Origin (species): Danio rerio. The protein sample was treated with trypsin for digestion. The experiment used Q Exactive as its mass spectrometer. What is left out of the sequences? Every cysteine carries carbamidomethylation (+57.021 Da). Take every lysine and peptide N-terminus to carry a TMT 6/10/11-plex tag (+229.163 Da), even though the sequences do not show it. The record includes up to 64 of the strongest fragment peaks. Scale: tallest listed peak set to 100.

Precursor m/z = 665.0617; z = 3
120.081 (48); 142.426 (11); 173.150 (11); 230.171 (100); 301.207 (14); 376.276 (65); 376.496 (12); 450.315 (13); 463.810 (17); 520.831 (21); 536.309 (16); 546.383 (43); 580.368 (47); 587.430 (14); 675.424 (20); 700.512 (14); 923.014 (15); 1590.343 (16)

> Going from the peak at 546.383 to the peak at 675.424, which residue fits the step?
Taking the difference yields 129.041, in agreement with glutamate (E), residue mass 129.043.

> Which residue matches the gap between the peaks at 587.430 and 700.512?
The match is leucine or isoleucine (L/I): gap 113.082, residue mass 113.084.

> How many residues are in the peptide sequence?
It has 11 residues.

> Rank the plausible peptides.
1) KLPENFMEGLK (secure, 99%)

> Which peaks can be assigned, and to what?
120.081: F immonium
230.171: intact tag
376.276: y1
463.810: b4++
520.831: b5++
546.383: y3
587.430: b1
675.424: y4
700.512: b2